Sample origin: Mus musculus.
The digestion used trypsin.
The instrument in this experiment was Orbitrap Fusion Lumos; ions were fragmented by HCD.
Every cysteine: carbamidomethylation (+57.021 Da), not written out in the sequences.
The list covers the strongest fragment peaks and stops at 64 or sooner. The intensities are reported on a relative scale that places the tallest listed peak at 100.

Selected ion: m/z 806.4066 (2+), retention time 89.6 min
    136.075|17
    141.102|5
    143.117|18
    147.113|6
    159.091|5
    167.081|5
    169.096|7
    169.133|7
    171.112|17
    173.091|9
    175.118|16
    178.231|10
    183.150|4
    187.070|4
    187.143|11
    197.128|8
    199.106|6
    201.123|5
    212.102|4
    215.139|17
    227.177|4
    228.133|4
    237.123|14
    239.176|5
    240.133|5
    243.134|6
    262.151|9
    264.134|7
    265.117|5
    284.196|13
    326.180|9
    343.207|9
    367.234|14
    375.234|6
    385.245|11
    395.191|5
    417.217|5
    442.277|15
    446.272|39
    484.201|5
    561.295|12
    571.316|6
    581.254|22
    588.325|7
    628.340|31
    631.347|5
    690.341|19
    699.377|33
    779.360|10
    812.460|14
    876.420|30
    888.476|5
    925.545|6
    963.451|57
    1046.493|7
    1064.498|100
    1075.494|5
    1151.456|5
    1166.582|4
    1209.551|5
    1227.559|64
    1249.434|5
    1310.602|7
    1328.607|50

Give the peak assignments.
136.08 = immonium Y, 143.12 = a2, 159.09 = immonium W, 171.11 = b2, 175.12 = y1, 187.07 = internal-DA, 187.14 = internal-LT-CO, 197.13 = internal-LT-H2O, 201.12 = internal-LS, 215.14 = internal-LT, 227.18 = internal-LL, 237.12 = internal-TY-CO, 262.15 = y2, 265.12 = internal-TY, 284.20 = b3, 367.23 = b4-H2O, 375.23 = y3, 385.25 = b4, 446.27 = y4, 561.30 = y5, 631.35 = b6-H2O, 690.34 = y6, 876.42 = y7, 963.45 = y8, 1046.49 = y9-H2O, 1064.50 = y9, 1209.55 = y10-H2O, 1227.56 = y10, 1310.60 = y11-H2O, 1328.61 = y11

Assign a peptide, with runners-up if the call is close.
* GLLTYTSWEDALSR: 99%

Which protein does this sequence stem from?
NADH-ubiquinone oxidoreductase 75 kDa subunit, mitochondrial (Ndufs1, Q91VD9), residues 312 to 325.

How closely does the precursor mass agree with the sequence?
The deviation from the calculated m/z of 806.4043 is +2.9 ppm.

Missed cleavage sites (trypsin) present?
Zero.